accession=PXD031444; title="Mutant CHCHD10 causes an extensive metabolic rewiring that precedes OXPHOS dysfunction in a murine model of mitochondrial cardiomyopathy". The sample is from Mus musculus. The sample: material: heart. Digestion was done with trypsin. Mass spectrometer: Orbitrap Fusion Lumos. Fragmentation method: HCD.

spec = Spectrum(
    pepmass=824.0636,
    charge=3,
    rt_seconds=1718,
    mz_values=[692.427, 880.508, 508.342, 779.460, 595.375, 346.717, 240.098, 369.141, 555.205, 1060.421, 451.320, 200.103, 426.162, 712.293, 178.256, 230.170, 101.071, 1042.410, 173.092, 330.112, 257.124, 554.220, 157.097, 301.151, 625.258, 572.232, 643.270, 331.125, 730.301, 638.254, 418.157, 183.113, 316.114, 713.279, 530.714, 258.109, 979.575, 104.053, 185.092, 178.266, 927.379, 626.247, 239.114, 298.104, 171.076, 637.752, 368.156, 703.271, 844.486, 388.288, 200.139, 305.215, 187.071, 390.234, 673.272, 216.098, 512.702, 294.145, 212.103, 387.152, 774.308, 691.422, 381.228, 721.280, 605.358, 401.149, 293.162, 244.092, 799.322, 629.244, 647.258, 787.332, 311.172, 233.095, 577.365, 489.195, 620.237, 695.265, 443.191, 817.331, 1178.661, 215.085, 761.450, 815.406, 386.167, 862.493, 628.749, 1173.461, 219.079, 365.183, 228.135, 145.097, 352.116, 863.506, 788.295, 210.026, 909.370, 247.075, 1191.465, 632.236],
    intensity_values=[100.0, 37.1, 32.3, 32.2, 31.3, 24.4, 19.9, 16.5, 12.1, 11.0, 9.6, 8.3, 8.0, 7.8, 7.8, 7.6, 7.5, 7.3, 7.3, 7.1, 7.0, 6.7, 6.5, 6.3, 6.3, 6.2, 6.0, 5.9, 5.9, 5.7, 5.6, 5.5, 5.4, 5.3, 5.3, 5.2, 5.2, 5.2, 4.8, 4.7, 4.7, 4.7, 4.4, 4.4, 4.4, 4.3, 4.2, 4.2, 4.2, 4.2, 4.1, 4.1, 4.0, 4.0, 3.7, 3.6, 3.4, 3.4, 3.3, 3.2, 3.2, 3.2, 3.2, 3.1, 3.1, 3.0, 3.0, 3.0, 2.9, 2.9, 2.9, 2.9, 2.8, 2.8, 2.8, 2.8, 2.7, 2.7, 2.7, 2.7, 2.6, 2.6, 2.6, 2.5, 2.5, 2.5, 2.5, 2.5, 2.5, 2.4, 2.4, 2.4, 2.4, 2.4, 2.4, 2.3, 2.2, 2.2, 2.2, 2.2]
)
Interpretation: QQEGEASSQDMTAQVTSPSGK[TMTpro] (prob. 99%)
Molecular formula: C93[13C]7H165N27[15N]2O41S; Precursor mass error: +3.1 ppm; Share of listed intensity explained: 79%; From protein: Filamin-C (Flnc, Q8VHX6); Precursor neutral mass: 2469.169 Da; Stretches of unproven order: Q9-D10, T12-Q14
Labelled peaks:
mz,ion
101.071,a1
104.053,immonium M
145.097,internal-TA-CO
157.097,internal-SP-CO
173.092,internal-TA
185.092,internal-SP
187.071,internal-EG
200.103,internal-AQ
200.139,internal-QV-CO
215.085,internal-MT-H2O
216.098,internal-SQ
219.079,internal-DM-CO
228.135,internal-QV
233.095,internal-MT
239.114,b2-H2O
240.098,b2-NH3
244.092,internal-QD
247.075,internal-DM
257.124,b2
258.109,internal-QE
298.104,internal-EGE-H2O
301.151,internal-TAQ
305.215,cleaved tag
316.114,internal-EGE
331.125,internal-SQD
346.717,y4++
368.156,b3-H2O
369.141,b3-NH3
381.228,y5-H2O++
386.167,b3
387.152,internal-EGEA
390.234,y5++
418.157,internal-SSQD
426.162,b4-NH3
443.191,b4
451.320,y1
508.342,y2
554.220,b5-H2O
555.205,b5-NH3
572.232,b5
577.365,y3-H2O
595.375,y3
625.258,b6-H2O
626.247,b6-NH3
643.270,b6
692.427,y4
712.293,b7-H2O
713.279,b7-NH3
730.301,b7
761.450,y5-H2O
779.460,y5
799.322,b8-H2O
817.331,b8
862.493,y6-H2O
880.508,y6
927.379,b9-H2O
979.575,y7
1042.410,b10-H2O
1060.421,b10
1191.465,b11